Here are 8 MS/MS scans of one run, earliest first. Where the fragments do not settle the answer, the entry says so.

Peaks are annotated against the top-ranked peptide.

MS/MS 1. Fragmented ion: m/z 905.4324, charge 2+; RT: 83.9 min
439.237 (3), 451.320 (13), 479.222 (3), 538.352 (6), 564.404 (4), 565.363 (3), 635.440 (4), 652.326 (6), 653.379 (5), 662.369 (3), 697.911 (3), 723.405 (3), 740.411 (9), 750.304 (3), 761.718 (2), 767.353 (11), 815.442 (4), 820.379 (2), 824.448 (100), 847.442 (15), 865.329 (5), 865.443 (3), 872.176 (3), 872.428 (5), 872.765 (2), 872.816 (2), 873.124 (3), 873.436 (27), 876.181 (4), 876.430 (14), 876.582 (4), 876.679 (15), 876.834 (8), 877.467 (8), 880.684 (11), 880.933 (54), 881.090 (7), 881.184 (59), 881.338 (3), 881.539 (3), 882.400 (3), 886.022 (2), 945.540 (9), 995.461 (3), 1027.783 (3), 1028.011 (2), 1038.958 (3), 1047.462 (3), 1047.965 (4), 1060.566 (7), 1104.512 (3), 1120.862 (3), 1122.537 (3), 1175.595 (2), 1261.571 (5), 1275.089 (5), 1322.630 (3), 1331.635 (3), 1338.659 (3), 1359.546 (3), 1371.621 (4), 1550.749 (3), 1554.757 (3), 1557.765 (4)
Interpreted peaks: {"451.320": "y1", "564.404": "y2", "635.440": "y3", "652.326": "b3-98", "750.304": "b3", "767.353": "b4-98", "865.329": "b4", "873.436": "precursor-64^2+", "881.539": "y5-64", "945.540": "y5", "1060.566": "y6", "1175.595": "y7", "1261.571": "b8-98", "1338.659": "y8", "1359.546": "b8"}
Ranking:
- (tmtpro)-S(ph)YDDYM(ox)ALK(tmtpro) (90%)
Chemical formula: C65[13C]14H123N12[15N]4O27PS
Share of listed intensity explained: 20%
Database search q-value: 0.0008
Order taken from the database: Y5-M6

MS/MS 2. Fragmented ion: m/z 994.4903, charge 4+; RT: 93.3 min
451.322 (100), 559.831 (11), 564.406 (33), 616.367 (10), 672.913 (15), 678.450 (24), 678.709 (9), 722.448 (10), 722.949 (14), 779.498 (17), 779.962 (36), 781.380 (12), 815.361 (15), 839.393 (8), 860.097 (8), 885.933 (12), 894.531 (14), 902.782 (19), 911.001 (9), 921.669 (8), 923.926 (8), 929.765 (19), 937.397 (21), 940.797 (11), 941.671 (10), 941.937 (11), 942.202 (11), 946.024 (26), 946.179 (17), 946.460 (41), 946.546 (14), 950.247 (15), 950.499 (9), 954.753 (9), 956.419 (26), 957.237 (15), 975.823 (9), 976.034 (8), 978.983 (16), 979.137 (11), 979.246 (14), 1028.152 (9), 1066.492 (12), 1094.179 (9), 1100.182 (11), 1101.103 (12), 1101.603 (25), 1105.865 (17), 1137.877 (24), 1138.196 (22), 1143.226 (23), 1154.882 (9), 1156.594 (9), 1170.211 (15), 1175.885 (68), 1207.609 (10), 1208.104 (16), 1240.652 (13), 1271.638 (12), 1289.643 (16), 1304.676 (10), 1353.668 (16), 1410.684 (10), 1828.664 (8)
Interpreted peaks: {"451.322": "y1", "559.831": "b4^2+", "564.406": "y2", "616.367": "b5^2+", "672.913": "b6^2+", "678.450": "y3", "722.448": "b7^2+", "722.949": "b7^2+ isotope", "779.498": "y4", "779.962": "b8^2+", "781.380": "y10^2+", "894.531": "y5", "1101.103": "b14-98^2+", "1101.603": "b14-98^2+ isotope", "1156.594": "y7", "1207.609": "b15^2+", "1208.104": "b15^2+ isotope"}
Ranking:
- (tmtpro)-EK(tmtpro)HDIIVDNM(ox)VNS(ph)VDYQNDM(ox)DTNIK(tmtpro) (95%)
Chemical formula: C147[13C]21H272N37[15N]6O60PS2
Share of listed intensity explained: 34%
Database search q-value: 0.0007
Order taken from the database: E1-D4, N9-D15, Y16-N18, D19-M20

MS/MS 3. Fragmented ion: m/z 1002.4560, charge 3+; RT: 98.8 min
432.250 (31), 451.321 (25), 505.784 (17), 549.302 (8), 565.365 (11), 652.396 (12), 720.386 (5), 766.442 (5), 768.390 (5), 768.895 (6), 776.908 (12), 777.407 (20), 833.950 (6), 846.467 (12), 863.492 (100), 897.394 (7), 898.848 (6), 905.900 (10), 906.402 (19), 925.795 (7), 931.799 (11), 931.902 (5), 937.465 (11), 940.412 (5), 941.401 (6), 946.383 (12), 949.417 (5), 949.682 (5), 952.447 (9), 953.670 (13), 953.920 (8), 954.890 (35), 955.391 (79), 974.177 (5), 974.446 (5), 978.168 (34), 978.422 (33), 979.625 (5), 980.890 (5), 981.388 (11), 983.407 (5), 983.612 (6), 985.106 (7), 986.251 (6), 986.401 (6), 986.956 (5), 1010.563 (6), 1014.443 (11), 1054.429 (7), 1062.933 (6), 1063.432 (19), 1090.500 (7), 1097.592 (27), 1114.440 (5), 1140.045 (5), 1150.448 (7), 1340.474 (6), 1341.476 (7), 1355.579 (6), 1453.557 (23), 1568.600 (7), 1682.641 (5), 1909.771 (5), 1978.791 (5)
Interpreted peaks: {"432.250": "y5^2+", "451.321": "y1", "505.784": "y6^2+", "549.302": "y7^2+", "565.365": "y2", "652.396": "y3", "766.442": "y4", "768.390": "y11-17^2+", "768.895": "y11-17^2+ isotope", "776.908": "y11^2+", "777.407": "y11^2+ isotope", "846.467": "y5-17", "863.492": "y5", "1010.563": "y6", "1097.592": "y7", "1114.440": "b7-98", "1340.474": "b8", "1341.476": "b8 isotope", "1355.579": "b9-98", "1453.557": "b9", "1978.791": "b14-17"}
Ranking:
- (tmtpro)-NTS(ph)NDS(ph)EQINNNLSFPNSNK(tmtpro) (45%)
- (tmtpro)-NT(ph)SNDS(ph)EQINNNLSFPNSNK(tmtpro) (30%)
- (tmtpro)-NT(ph)S(ph)NDSEQINNNLSFPNSNK(tmtpro) (25%)

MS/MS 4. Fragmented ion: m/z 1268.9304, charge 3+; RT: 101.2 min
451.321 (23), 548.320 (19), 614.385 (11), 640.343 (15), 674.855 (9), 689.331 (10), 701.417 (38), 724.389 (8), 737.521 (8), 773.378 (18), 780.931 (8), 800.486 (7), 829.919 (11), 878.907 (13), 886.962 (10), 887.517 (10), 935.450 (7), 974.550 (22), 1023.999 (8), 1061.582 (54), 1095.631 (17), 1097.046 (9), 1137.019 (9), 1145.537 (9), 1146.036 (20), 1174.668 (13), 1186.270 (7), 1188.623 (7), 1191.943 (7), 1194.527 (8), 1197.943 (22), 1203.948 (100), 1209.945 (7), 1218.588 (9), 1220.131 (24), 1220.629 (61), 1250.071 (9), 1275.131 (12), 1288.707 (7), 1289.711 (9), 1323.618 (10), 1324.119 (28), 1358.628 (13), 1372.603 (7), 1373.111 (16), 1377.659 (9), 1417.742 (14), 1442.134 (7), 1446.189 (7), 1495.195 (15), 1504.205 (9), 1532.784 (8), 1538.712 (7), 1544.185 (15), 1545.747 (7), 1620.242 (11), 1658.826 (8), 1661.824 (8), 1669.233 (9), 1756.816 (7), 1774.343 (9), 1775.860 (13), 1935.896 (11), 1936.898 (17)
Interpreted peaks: {"451.321": "y1", "548.320": "b4^2+", "614.385": "y2", "640.343": "b6-98^2+", "689.331": "b6^2+", "701.417": "y3", "737.521": "b1", "773.378": "b8-98^2+", "800.486": "y4", "829.919": "b9-98^2+", "878.907": "b9^2+", "887.517": "y5", "935.450": "b10^2+", "974.550": "y6", "1061.582": "y7", "1095.631": "b4", "1137.019": "b13^2+", "1145.537": "b14-98^2+", "1146.036": "b14-98^2+ isotope", "1174.668": "y8", "1194.527": "b14^2+", "1288.707": "y9", "1289.711": "y9 isotope", "1323.618": "b17-98^2+", "1324.119": "b17-98^2+ isotope", "1372.603": "b17^2+", "1373.111": "b17^2+ isotope", "1377.659": "b6", "1417.742": "y10", "1532.784": "y11", "1544.185": "b21-17^2+", "1545.747": "b8-98", "1658.826": "b9-98", "1661.824": "y12", "1669.233": "b23-17^2+", "1756.816": "b9", "1775.860": "y13", "1935.896": "y14", "1936.898": "y14 isotope"}
Ranking:
- (tmtpro)-K(tmtpro)NEDS(ph)DS(ph)VILC(cam)NEDENISSSVSYK(tmtpro) (99%)
Chemical formula: C135[13C]21H255N33[15N]6O63P2S
Share of listed intensity explained: 58%
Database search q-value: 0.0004
Order taken from the database: N2-D4, S5-D6, S7-I9

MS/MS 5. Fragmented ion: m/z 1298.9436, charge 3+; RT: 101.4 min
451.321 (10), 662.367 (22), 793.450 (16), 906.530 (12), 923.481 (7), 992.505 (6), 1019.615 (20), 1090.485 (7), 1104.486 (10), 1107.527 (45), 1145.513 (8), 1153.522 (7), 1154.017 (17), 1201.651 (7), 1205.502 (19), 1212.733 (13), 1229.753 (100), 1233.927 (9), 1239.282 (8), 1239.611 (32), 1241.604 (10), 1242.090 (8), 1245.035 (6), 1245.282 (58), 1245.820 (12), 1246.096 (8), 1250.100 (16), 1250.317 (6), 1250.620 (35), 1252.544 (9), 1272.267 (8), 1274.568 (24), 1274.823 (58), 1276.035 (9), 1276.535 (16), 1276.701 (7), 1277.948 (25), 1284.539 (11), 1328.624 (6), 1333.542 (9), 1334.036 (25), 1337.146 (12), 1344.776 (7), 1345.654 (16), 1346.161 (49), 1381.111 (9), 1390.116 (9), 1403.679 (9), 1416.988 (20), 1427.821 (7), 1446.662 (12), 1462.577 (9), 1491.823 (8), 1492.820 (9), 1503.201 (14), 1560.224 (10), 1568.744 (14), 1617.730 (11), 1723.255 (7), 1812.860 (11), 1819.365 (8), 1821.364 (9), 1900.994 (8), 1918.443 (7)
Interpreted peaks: {"451.321": "y1", "662.367": "b3", "793.450": "y4", "906.530": "y5", "923.481": "b5", "992.505": "b6-98", "1019.615": "y6", "1090.485": "b6", "1107.527": "b7-98", "1153.522": "b17-98^2+", "1154.017": "b17-98^2+ isotope", "1205.502": "b7", "1212.733": "y8-17", "1229.753": "y8", "1276.035": "b18^2+", "1276.535": "b18^2+ isotope", "1284.539": "b19-98^2+", "1333.542": "b19^2+", "1334.036": "b19^2+ isotope", "1337.146": "y20-17^2+", "1344.776": "y9", "1345.654": "y20^2+", "1346.161": "y20^2+ isotope", "1427.821": "y10-64", "1491.823": "y10", "1492.820": "y10 isotope", "1560.224": "y23^2+"}
Ranking:
- (tmtpro)-ELDNFS(ph)DGYNEQNEQHVM(ox)DPILLNNNK(tmtpro) (90%)
Chemical formula: C151[13C]14H255N40[15N]4O60PS
Share of listed intensity explained: 48%
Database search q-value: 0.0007
Order taken from the database: E1-D3, G8-V17, P20-I21

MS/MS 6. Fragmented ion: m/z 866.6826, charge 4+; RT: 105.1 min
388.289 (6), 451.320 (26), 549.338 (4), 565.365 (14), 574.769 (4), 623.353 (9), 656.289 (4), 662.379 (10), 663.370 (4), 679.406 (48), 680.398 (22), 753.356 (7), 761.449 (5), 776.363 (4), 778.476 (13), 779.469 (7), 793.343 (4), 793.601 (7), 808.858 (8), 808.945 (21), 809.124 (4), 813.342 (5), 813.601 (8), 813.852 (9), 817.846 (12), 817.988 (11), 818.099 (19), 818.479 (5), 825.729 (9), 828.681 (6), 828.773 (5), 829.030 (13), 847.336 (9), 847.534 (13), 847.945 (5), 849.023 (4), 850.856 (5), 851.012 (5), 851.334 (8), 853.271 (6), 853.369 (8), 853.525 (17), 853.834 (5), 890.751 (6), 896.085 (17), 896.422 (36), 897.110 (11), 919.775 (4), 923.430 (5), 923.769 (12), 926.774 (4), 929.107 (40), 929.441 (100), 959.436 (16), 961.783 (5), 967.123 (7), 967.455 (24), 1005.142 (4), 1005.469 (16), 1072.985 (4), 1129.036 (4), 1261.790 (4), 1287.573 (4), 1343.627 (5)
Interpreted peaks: {"451.320": "y1", "565.365": "y2", "574.769": "b6^2+", "656.289": "internal-PELSND", "662.379": "y3-17", "679.406": "y3", "761.449": "y4-17", "778.476": "y4", "896.085": "b19^3+", "896.422": "b19^3+ isotope", "929.107": "b20^3+", "929.441": "b4-17", "959.436": "b12^2+", "967.123": "b21^3+", "1005.142": "b22^3+", "1129.036": "b15^2+", "1343.627": "b19^2+"}
Ranking:
- (tmtpro)-IY(ph)ERSDEHIENFPELSNDLVNNK(tmtpro) (85%)
Chemical formula: C136[13C]14H234N35[15N]4O52P
Share of listed intensity explained: 47%
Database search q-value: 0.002
Order taken from the database: I1-D6, E7-F12, P13-L15, S16-L19

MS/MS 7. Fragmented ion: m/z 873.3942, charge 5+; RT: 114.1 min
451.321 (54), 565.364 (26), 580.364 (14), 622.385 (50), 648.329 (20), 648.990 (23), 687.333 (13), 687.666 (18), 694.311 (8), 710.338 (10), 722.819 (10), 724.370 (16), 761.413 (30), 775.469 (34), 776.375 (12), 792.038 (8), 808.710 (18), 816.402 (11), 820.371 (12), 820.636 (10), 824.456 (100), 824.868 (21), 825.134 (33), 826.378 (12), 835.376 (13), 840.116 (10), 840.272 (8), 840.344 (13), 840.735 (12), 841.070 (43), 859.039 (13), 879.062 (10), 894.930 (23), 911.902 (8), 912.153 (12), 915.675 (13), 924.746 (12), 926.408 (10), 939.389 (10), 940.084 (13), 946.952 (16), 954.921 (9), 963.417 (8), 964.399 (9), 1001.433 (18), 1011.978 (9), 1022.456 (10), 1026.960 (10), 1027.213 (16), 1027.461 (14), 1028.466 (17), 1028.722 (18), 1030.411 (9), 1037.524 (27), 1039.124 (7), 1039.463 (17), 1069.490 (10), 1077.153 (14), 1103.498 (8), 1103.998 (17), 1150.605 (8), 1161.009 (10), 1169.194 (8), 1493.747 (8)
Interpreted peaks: {"451.321": "y1", "565.364": "y2", "622.385": "y3", "648.329": "b3", "648.990": "y14^3+", "687.333": "y15^3+", "687.666": "y15^3+ isotope", "724.370": "y10^2+", "761.413": "b4", "859.039": "b18^3+", "894.930": "y13^2+", "946.952": "b13^2+", "1037.524": "b6", "1103.498": "b16-98^2+", "1103.998": "b16-98^2+ isotope", "1150.605": "b7", "1161.009": "b17-98^2+", "1493.747": "b10"}
Ranking:
- (tmtpro)-NNDIFEILDDHFDEDS(ph)DRPEDMNSINEHGNK(tmtpro) (90%)
Chemical formula: C168[13C]14H275N46[15N]4O70PS
Share of listed intensity explained: 35%
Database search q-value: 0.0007
Order taken from the database: N1-D3, F5-E6, L8-D10, H11-D13, E14-S16, P19-D21, M22-H28

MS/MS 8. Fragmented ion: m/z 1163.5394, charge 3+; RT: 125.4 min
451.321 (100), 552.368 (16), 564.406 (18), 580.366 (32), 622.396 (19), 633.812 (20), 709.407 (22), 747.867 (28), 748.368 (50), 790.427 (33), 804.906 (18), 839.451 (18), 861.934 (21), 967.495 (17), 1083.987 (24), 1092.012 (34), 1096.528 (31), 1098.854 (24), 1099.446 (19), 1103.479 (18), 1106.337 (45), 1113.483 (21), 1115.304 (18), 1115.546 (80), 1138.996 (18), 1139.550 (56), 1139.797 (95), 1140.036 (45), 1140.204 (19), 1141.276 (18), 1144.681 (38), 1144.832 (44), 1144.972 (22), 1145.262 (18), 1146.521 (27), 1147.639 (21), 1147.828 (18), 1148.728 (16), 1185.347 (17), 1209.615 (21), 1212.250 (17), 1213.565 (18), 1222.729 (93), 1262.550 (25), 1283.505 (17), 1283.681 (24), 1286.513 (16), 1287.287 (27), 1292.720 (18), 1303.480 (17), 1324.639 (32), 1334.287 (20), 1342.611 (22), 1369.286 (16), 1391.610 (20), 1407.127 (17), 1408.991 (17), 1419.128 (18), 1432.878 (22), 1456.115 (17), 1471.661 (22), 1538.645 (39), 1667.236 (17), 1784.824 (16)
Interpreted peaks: {"451.321": "y1", "580.366": "y2", "633.812": "b8^2+", "709.407": "y3", "747.867": "b10^2+", "748.368": "b10^2+ isotope", "967.495": "y5", "1096.528": "y6", "1103.479": "y15-17^2+", "1209.615": "y7", "1324.639": "y8"}
Ranking:
- (tmtpro)-YMNTSHLDLDINS(ph)FEDIEEEEEK(tmtpro) (85%)
Chemical formula: C135[13C]14H229N30[15N]4O57PS
Share of listed intensity explained: 21%
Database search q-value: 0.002
Order taken from the database: Y1-D8, L9-D10, I11-E15

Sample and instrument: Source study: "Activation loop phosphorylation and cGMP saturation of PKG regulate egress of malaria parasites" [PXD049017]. This sample is of Plasmodium falciparum 3D7 origin. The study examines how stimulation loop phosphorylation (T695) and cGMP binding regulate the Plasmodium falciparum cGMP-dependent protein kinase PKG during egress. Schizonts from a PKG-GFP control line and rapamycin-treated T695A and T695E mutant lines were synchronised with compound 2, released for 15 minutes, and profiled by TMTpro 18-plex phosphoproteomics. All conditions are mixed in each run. Sample details: strain: 3D7; material: schizonts; treatment: compound 2 for 2 h then washout for 15 min; extract: phosphopeptides (SMOAC TiO2 and Fe-NTA), high pH reversed-phase fraction; tmt mix: PKG-GFP control, pkg T695A and pkg T695E lines (rapamycin treated), 3 biological x 2 technical replicates; fraction: 4. Proteolysis: trypsin. Mass spectrometer Orbitrap Eclipse, fragmentation CID.